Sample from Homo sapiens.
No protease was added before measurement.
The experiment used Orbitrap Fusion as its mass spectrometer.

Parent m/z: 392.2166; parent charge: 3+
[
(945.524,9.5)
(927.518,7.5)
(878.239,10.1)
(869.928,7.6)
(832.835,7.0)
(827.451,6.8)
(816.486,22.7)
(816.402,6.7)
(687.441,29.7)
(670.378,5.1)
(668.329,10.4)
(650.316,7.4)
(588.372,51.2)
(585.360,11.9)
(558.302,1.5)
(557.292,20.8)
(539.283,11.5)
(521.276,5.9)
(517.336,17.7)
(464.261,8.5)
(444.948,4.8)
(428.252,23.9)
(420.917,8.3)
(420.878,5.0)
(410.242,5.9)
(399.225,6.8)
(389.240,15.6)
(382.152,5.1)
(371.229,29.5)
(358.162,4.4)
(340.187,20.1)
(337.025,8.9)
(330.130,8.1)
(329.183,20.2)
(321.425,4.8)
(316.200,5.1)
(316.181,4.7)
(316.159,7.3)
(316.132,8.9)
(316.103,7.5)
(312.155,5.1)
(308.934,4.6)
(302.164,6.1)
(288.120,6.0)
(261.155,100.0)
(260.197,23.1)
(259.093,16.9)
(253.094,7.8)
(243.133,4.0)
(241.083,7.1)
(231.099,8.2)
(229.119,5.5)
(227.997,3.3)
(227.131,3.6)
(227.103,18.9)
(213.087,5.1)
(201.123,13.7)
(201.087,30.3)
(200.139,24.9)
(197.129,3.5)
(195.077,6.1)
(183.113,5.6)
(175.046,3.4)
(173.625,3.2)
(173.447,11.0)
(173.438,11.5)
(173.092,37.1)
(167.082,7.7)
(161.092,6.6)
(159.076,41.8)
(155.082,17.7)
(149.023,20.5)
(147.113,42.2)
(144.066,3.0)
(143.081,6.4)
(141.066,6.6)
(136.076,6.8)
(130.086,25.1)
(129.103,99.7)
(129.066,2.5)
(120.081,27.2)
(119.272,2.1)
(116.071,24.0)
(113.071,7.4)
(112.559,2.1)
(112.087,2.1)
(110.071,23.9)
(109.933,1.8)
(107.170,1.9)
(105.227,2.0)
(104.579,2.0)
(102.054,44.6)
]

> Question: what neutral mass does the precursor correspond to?
1173.628 Da, the result of (m/z minus 1.00728) times 3.

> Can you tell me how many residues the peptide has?
Peptide length = 11 residues.

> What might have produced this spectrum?
ASAEEVAKELK
Est. probability: 99%

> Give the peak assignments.
m/z 102.05: imm. E
m/z 129.10: y(1)-H2O+
m/z 130.09: y(1)-NH3+
m/z 141.07: b(2)-H2O+
m/z 147.11: y(1)+
m/z 159.08: b(2)+
m/z 260.20: y(2)+
m/z 288.12: SAE internal
m/z 329.18: AKE internal
m/z 330.13: AEE internal
m/z 358.16: EEV internal
m/z 371.23: y(3)-H2O+
m/z 389.24: y(3)+
m/z 428.25: EVAK internal
m/z 464.26: y(8)-H2O++
m/z 517.34: y(4)+
m/z 588.37: y(5)+
m/z 687.44: y(6)+
m/z 816.49: y(7)+
m/z 927.52: y(8)-H2O+
m/z 945.52: y(8)+